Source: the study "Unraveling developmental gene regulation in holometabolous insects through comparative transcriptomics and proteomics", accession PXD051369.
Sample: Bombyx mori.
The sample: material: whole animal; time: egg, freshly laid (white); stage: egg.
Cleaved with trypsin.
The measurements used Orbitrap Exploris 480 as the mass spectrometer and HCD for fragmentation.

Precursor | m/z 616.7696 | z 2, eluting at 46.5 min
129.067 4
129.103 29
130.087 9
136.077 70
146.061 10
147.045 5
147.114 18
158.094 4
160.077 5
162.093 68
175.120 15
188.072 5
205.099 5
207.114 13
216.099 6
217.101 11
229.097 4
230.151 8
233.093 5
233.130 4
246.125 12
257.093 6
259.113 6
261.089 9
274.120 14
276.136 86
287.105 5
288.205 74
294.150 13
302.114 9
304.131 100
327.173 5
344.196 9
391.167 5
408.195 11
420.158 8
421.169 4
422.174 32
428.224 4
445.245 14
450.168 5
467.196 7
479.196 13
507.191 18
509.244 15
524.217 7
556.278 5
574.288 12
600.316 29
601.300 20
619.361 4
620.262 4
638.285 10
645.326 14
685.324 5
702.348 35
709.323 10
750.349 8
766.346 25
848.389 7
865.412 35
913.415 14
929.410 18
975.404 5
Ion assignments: 304.131 -> b2, 276.136 -> a2, 136.077 -> Y immonium, 162.093 -> a1, 865.412 -> y8-CH4SO, 702.348 -> y7-CH4SO, 129.103 -> y1-H2O, 766.346 -> y7, 929.410 -> y8, 147.114 -> y1, 507.191 -> b4-NH3, 509.244 -> y4, 445.245 -> y4-CH4SO, 645.326 -> y6-CH4SO, 294.150 -> y2, 574.288 -> y5-CH4SO, 408.195 -> y3, 709.323 -> y6, 638.285 -> y5, 344.196 -> y3-CH4SO, 130.087 -> y1-NH3, 230.151 -> y2-CH4SO, 524.217 -> b4, 467.196 -> b3, 216.099 -> TN internal, 450.168 -> b3-NH3, 287.105 -> b2-NH3, 391.167 -> y3-NH3, 129.067 -> GA internal
Suggested sequence: (+26)-YNYGAETNM(ox)K
Assignment confidence: 75%
Other possibilities: n/a
Measured neutral mass: 1231.525 Da